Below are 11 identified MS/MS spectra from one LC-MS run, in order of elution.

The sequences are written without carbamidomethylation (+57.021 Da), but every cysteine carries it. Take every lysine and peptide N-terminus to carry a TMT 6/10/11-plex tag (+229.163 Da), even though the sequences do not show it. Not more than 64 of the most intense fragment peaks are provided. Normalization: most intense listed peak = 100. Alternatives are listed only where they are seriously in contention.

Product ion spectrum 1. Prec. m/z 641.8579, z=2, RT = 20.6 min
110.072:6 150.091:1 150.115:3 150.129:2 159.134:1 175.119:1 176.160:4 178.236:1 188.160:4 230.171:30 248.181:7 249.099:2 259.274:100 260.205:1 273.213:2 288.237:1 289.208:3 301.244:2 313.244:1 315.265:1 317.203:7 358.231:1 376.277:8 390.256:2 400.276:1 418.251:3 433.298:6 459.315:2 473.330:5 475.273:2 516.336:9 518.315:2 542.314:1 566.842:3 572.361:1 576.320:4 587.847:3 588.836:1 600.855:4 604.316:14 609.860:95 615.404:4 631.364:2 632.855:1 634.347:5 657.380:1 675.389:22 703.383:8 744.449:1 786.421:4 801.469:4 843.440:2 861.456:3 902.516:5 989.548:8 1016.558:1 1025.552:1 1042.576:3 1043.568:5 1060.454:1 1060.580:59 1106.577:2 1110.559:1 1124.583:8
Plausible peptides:
  STGEVM[Oxidation]GK (90%)
Annotated peaks: 230.171 (whole tag) | 289.208 (a1) | 317.203 (b1) | 376.277 (y1) | 390.256 (a2) | 418.251 (b2) | 433.298 (y2) | 475.273 (b3) | 516.336 (y3-CH4SO) | 576.320 (a4) | 604.316 (b4) | 609.860 (precursor-CH4SO 2+) | 615.404 (y4-CH4SO) | 632.855 (precursor-H2O 2+) | 675.389 (a5) | 703.383 (b5) | 744.449 (y5-CH4SO) | 786.421 (b6-CH4SO) | 801.469 (y6-CH4SO) | 843.440 (b7-CH4SO) | 902.516 (y7-CH4SO)

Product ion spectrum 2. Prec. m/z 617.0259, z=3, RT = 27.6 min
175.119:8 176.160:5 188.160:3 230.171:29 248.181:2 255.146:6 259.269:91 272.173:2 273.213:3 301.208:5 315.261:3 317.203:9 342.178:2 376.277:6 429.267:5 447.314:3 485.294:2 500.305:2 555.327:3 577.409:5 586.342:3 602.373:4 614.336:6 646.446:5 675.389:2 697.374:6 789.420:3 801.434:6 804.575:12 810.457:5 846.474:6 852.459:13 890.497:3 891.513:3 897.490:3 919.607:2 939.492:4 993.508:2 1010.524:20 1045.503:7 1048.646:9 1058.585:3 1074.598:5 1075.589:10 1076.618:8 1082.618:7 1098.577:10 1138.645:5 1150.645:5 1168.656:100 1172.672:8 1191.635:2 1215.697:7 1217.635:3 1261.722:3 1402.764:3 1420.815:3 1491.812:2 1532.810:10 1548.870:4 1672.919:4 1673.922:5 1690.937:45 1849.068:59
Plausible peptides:
  AQASVDEDKAK (90%)
Annotated peaks: 230.171 (whole tag) | 273.213 (a1) | 301.208 (b1) | 376.277 (y1) | 429.267 (b2) | 447.314 (y2) | 500.305 (b3) | 675.389 (y8 2+) | 801.434 (b6) | 804.575 (y3) | 919.607 (y4) | 1045.503 (b8) | 1048.646 (y5) | 1402.764 (b9) | 1420.815 (y9) | 1548.870 (y10) | 1849.068 (precursor)

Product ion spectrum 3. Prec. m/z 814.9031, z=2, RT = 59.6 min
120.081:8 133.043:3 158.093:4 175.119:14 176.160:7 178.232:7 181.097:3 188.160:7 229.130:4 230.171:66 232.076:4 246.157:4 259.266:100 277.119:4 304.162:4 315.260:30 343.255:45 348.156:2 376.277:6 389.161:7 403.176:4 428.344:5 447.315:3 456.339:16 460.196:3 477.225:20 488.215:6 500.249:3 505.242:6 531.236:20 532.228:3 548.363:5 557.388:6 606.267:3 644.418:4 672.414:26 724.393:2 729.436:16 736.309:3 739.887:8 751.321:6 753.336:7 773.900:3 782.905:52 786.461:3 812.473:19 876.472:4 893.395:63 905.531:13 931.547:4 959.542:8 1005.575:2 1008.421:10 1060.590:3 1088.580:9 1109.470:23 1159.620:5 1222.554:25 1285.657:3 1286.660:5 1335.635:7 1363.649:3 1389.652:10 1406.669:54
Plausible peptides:
  LITDGM[Oxidation]FEACAR (99%)
Annotated peaks: 120.081 (imm F) | 133.043 (imm C(cam)) | 158.093 (y1-NH3) | 175.119 (y1) | 229.130 (y2-NH3) | 230.171 (whole tag) | 246.157 (y2) | 315.260 (a1) | 343.255 (b1) | 348.156 (int FEA) | 389.161 (y3-NH3) | 428.344 (a2) | 456.339 (b2) | 460.196 (y4-NH3) | 477.225 (y4) | 557.388 (b3) | 606.267 (y5) | 644.418 (a4) | 672.414 (b4) | 729.436 (b5) | 736.309 (y6-NH3) | 753.336 (y6) | 782.905 (precursor-CH4SO 2+) | 812.473 (b6-CH4SO) | 876.472 (b6) | 893.395 (y8-CH4SO) | 959.542 (b7-CH4SO) | 1008.421 (y9-CH4SO) | 1088.580 (b8-CH4SO) | 1109.470 (y10-CH4SO) | 1159.620 (b9-CH4SO) | 1222.554 (y11-CH4SO)

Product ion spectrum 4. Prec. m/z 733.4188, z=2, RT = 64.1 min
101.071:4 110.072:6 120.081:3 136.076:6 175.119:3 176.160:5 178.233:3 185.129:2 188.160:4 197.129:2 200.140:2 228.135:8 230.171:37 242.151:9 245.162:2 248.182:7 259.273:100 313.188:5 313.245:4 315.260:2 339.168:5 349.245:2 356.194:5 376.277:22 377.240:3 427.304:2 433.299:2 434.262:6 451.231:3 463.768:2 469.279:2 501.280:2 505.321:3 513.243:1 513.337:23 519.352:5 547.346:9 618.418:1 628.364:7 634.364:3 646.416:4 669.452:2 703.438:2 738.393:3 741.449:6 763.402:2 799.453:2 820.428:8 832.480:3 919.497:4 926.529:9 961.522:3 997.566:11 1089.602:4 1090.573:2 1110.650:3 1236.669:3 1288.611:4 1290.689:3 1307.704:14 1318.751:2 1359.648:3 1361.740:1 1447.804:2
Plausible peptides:
  FGLVGEEEK (99%)
Annotated peaks: 120.081 (imm F) | 230.171 (whole tag) | 349.245 (a1) | 376.277 (y1) | 377.240 (b1) | 434.262 (b2) | 505.321 (y2) | 519.352 (a3) | 547.346 (b3) | 618.418 (a4) | 634.364 (y3) | 646.416 (b4) | 703.438 (b5) | 763.402 (y4) | 820.428 (y5) | 832.480 (b6) | 919.497 (y6) | 961.522 (b7) | 1089.602 (y8) | 1090.573 (b8)

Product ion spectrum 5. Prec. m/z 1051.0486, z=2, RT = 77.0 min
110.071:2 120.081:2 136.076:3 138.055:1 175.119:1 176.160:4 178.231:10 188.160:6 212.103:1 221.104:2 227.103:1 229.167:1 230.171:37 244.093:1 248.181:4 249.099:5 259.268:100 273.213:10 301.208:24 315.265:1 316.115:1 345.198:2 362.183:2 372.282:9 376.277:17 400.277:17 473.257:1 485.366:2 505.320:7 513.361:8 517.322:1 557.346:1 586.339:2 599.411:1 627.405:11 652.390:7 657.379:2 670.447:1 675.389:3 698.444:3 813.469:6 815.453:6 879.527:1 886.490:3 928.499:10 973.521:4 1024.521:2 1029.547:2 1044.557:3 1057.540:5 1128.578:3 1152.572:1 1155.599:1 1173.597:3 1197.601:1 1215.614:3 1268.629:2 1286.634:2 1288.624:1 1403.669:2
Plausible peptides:
  AVLNADDEASAYFEK (99%)
Annotated peaks: 120.081 (imm F) | 136.076 (imm Y) | 230.171 (whole tag) | 273.213 (a1) | 301.208 (b1) | 316.115 (int DEA) | 372.282 (a2) | 376.277 (y1) | 400.277 (b2) | 485.366 (a3) | 505.320 (y2) | 513.361 (b3) | 599.411 (a4) | 627.405 (b4) | 652.390 (y3) | 670.447 (a5) | 698.444 (b5) | 813.469 (b6) | 815.453 (y4) | 886.490 (y5) | 928.499 (b7) | 973.521 (y6) | 1029.547 (a8) | 1044.557 (y7) | 1057.540 (b8) | 1128.578 (b9) | 1155.599 (y8-H2O) | 1173.597 (y8) | 1197.601 (b10-H2O) | 1215.614 (b10) | 1268.629 (b11-H2O) | 1288.624 (y9) | 1403.669 (y10)

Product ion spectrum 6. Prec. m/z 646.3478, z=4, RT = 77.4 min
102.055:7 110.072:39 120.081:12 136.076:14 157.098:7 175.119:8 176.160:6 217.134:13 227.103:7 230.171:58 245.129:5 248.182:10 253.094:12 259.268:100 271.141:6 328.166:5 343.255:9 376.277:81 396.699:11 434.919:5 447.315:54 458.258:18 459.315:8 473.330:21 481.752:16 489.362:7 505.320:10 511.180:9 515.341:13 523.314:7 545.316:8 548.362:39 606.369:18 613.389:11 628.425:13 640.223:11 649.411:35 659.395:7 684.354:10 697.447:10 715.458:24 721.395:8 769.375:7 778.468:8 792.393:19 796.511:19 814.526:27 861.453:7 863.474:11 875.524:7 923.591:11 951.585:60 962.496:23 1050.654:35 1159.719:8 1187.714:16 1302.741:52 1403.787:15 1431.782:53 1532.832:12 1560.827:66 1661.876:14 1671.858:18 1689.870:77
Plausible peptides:
  ITALSVHVHDEEEPFTTAK (90%)
Annotated peaks: 102.055 (imm E) | 110.072 (imm H) | 120.081 (imm F) | 217.134 (int PF-CO) | 227.103 (int EP) | 230.171 (whole tag) | 245.129 (int PF) | 253.094 (int HD) | 343.255 (b1) | 376.277 (y1) | 434.919 (b10 3+) | 447.315 (y2) | 511.180 (int HDEE) | 515.341 (b3) | 548.362 (y3) | 628.425 (b4) | 649.411 (y4) | 697.447 (b5-H2O) | 715.458 (b5) | 778.468 (y5-H2O) | 796.511 (b6-H2O) | 814.526 (b6) | 875.524 (y6-H2O) | 923.591 (a7) | 951.585 (b7) | 1050.654 (b8) | 1159.719 (a9) | 1187.714 (b9) | 1302.741 (b10) | 1403.787 (a11) | 1431.782 (b11) | 1532.832 (a12) | 1560.827 (b12) | 1661.876 (a13) | 1671.858 (b13-H2O) | 1689.870 (b13)

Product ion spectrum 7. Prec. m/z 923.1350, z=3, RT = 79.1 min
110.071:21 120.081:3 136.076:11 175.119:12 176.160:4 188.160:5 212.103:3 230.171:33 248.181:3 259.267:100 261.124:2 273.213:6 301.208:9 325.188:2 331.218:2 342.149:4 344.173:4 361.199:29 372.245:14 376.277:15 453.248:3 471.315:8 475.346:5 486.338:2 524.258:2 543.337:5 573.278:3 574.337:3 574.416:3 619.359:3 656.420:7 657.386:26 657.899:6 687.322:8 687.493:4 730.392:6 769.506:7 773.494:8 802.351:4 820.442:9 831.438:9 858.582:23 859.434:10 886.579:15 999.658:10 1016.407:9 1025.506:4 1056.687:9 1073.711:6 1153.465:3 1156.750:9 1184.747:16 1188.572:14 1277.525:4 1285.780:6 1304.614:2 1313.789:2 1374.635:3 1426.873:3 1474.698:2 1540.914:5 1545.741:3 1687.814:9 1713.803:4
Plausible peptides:
  EKGIIGQEINM[Oxidation]YDDNPDWR (99%)
Annotated peaks: 136.076 (imm Y) | 175.119 (y1) | 230.171 (whole tag) | 331.218 (a1) | 344.173 (y2-NH3) | 361.199 (y2) | 573.278 (y4) | 687.322 (y5) | 773.494 (b3) | 802.351 (y6) | 858.582 (a4) | 886.579 (b4) | 999.658 (b5) | 1056.687 (b6) | 1156.750 (a7) | 1184.747 (b7) | 1277.525 (y10-CH4SO) | 1313.789 (b8) | 1426.873 (b9) | 1540.914 (b10)
Likely interfering peptide: AAVADYPYLSNFER (2+), giving 372.245 (b2) | 471.315 (b3) | 820.442 (b6) | 1025.506 (y8) | 1188.572 (y9) | 1374.635 (y11)

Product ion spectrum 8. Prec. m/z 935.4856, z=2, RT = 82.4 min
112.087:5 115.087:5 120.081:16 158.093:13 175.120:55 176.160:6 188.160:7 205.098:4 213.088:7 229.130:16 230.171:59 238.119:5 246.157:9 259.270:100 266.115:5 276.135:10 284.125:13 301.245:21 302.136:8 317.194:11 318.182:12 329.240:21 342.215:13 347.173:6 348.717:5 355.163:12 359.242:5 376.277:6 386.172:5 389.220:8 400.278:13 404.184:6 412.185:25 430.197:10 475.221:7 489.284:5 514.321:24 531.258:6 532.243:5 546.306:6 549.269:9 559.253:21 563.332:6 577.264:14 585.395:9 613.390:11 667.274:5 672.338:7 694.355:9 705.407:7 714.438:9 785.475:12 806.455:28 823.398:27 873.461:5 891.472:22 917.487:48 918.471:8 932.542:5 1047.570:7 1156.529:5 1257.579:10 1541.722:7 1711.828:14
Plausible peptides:
  VANVTAFDETFEAAR (99%)
Annotated peaks: 112.087 (imm R-NH3) | 120.081 (imm F) | 158.093 (y1-NH3) | 175.120 (y1) | 229.130 (y2-NH3) | 230.171 (whole tag) | 246.157 (y2) | 301.245 (a1) | 317.194 (y3) | 329.240 (b1) | 400.278 (b2) | 514.321 (b3) | 585.395 (a4) | 613.390 (b4) | 694.355 (y6) | 714.438 (b5) | 785.475 (b6) | 823.398 (y7) | 932.542 (b7) | 1047.570 (b8) | 1156.529 (y10) | 1257.579 (y11) | 1541.722 (y14)

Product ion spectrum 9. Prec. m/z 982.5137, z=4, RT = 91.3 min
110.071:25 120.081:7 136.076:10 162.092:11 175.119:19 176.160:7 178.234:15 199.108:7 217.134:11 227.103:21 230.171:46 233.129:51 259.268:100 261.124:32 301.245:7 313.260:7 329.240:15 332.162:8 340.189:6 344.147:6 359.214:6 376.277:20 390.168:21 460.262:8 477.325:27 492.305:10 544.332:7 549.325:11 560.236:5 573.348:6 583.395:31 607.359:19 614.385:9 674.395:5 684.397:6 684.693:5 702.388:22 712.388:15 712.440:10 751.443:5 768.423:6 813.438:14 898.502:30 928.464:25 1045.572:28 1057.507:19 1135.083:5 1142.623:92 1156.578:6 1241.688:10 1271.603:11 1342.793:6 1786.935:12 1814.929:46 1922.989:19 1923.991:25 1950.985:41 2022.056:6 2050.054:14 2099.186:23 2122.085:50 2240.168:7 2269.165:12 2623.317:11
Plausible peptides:
  VYGYTNEVDGKEHVAFVM[Oxidation]GDVPFGEEPVLVR (90%)
Annotated peaks: 110.071 (imm H) | 120.081 (imm F) | 136.076 (imm Y) | 175.119 (y1) | 230.171 (whole tag) | 301.245 (a1) | 329.240 (b1) | 344.147 (int EVD) | 492.305 (b2) | 544.332 (int GKE) | 549.325 (b3) | 560.236 (int PFGEE) | 583.395 (y5) | 684.397 (a4) | 712.388 (b4) | 712.440 (y6) | 813.438 (b5) | 898.502 (y8) | 1045.572 (y9) | 1142.623 (y10) | 1241.688 (y11) | 2050.054 (b14)

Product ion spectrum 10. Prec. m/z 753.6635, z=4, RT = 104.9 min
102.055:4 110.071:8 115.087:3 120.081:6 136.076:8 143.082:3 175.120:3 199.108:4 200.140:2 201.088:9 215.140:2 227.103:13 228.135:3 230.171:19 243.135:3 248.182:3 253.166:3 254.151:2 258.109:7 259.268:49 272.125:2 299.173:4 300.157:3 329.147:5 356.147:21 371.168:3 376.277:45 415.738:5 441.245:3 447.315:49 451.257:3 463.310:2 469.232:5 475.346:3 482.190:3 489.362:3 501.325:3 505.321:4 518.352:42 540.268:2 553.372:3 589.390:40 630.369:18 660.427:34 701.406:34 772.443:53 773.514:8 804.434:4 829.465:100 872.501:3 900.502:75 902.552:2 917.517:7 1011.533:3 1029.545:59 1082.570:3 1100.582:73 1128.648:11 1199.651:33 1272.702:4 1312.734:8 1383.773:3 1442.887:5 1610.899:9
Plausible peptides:
  ASLEAAGAEAVLANLEGSPEEIAAAAK (99%)
Annotated peaks: 102.055 (imm E) | 115.087 (int AA-CO) | 143.082 (int AA) | 199.108 (int PE-CO) | 200.140 (int NL-CO) | 201.088 (int EA) | 215.140 (int LE-CO) | 227.103 (int PE) | 228.135 (int NL) | 230.171 (whole tag) | 243.135 (int LE) | 258.109 (int GAE) | 272.125 (int EAA) | 299.173 (int LAN) | 300.157 (int EAV) | 329.147 (int EAAG) | 356.147 (int PEE) | 376.277 (y1) | 447.315 (y2) | 469.232 (int PEEI) | 501.325 (b3) | 518.352 (y3) | 540.268 (int PEEIA) | 589.390 (y4) | 630.369 (b4) | 660.427 (y5) | 701.406 (b5) | 772.443 (b6) | 773.514 (y6) | 829.465 (b7) | 900.502 (b8) | 902.552 (y7) | 1011.533 (b9-H2O) | 1029.545 (b9) | 1082.570 (b10-H2O) | 1100.582 (b10) | 1128.648 (y9) | 1199.651 (b11) | 1272.702 (y11) | 1312.734 (b12) | 1383.773 (b13) | 1610.899 (b15)

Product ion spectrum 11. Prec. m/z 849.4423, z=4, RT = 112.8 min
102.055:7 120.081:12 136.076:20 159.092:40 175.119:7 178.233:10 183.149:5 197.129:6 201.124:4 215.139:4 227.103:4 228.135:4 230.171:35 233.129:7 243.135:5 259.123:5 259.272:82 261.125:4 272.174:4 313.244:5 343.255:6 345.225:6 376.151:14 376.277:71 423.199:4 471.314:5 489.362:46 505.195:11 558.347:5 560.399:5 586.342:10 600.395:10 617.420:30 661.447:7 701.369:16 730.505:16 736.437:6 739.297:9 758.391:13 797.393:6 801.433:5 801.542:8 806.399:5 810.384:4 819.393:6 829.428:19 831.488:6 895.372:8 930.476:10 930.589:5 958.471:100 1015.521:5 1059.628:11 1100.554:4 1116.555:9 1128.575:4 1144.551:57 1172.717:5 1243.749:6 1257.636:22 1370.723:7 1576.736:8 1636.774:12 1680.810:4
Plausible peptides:
  IQDDGAEWIINPYDEYAIEEAIQLK (99%)
Annotated peaks: 102.055 (imm E) | 136.076 (imm Y) | 159.092 (imm W) | 215.139 (int IE-CO) | 228.135 (int IN) | 230.171 (whole tag) | 233.129 (int PY-CO) | 243.135 (int IE) | 261.125 (int PY) | 343.255 (b1) | 376.151 (int PYD) | 376.277 (y1) | 471.314 (b2) | 489.362 (y2) | 505.195 (int PYDE) | 558.347 (a3) | 586.342 (b3) | 600.395 (y3-NH3) | 617.420 (y3) | 701.369 (b4) | 730.505 (y4) | 739.297 (int PYDEYA) | 758.391 (b5) | 801.433 (a6) | 801.542 (y5) | 829.428 (b6) | 930.476 (a7) | 930.589 (y6) | 958.471 (b7) | 1059.628 (y7) | 1116.555 (a8) | 1144.551 (b8) | 1172.717 (y8) | 1243.749 (y9) | 1257.636 (b9) | 1370.723 (b10)

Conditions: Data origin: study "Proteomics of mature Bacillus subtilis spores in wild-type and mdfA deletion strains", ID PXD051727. The material is from Bacillus subtilis PY79. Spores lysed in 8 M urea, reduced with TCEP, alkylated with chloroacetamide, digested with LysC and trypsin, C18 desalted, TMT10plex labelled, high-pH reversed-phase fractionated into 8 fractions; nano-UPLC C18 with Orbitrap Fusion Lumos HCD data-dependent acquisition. Digestion of the proteins employed trypsin.